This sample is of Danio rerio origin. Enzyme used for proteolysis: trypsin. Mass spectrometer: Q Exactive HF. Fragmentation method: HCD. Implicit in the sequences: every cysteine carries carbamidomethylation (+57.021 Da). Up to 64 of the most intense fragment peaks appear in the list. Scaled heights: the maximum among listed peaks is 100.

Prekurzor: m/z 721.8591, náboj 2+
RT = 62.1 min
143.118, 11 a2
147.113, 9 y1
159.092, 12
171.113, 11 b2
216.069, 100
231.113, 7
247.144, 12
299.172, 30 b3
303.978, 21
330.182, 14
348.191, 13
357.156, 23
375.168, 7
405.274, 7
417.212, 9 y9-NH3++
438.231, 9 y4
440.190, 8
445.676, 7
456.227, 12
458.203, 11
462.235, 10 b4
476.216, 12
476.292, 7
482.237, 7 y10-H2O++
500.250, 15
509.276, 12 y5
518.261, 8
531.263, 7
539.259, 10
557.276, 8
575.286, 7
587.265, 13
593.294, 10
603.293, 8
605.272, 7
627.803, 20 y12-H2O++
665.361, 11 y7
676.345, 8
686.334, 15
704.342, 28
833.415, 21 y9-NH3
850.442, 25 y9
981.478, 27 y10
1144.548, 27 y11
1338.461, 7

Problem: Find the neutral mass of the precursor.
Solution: The m/z less the proton mass (1.00728), all multiplied by 2, is 1441.704 Da.

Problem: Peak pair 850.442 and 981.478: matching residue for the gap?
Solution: It works out to 131.036, which fits methionine (M) (residue mass 131.040).

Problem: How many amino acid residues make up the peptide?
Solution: 14 residues.

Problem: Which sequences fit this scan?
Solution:
#1 GLQYMQGGVASGFK	secure

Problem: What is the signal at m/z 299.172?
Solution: The ion b3 gives the peak at m/z 299.172; it corresponds to the first 3 residues (GLQ), charge 1+.